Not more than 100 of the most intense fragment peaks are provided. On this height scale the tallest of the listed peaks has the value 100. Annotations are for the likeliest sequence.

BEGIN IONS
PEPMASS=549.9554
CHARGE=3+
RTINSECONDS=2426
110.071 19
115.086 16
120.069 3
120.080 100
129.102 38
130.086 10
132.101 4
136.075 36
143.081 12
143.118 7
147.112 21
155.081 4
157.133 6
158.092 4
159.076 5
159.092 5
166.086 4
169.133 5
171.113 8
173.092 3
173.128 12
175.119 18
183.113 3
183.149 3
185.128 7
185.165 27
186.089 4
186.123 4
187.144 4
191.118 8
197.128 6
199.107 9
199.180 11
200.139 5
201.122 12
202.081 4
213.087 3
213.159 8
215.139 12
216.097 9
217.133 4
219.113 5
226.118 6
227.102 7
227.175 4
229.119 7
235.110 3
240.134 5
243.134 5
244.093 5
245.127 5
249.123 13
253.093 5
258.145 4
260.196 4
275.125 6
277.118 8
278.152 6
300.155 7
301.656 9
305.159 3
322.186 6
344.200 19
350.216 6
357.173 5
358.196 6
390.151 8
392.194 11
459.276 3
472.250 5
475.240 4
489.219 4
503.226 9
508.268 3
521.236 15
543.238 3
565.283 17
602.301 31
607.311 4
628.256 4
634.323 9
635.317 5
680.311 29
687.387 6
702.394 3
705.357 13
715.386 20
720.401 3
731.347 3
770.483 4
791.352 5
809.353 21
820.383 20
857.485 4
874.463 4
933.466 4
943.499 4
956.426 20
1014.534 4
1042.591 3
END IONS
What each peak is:
ion	m/z
y1 +K	147.112
y2 +M	278.152
y3 +N	392.194
y4 +E	521.236
y5 +I	634.323
y6 +A	705.357
y7 +D	820.383
y8 +I	933.466
b2 +LV	213.159
b3 +H	350.216
b5 +HD	602.301
b5²⁺	301.656
b6 +I	715.386
b6²⁺	358.196
b8 +ID	943.499
b8²⁺	472.250
b9 +A	1014.534
y1-H2O	129.102
y1-NH3	130.086
y4-H2O	503.226
a2	185.165
a6	687.387
IDA internal	300.155
IEN internal	357.173
HHD internal	390.151
VHHD internal	489.219
Imm-H	110.071
Candidate peptides:
1) LVHHDIIDAIENMK | near certain
Mods: none
Calculated monoisotopic mass: 1646.8450 Da
Mass error: -0.4 ppm
Matched intensity: 34%
Bond coverage: 11 of 13
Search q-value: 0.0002
Residues the ladder does not order: L1-V2, H4-D5

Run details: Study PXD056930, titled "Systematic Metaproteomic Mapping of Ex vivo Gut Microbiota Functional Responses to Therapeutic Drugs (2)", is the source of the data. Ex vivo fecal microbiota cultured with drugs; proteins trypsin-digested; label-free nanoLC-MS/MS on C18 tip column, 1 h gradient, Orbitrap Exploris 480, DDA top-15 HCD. The sample: organism: human gut metagenome; material: feces (ex vivo cultured gut microbiota). Digest: trypsin. Instrument: Orbitrap Exploris 480; fragmentation: HCD.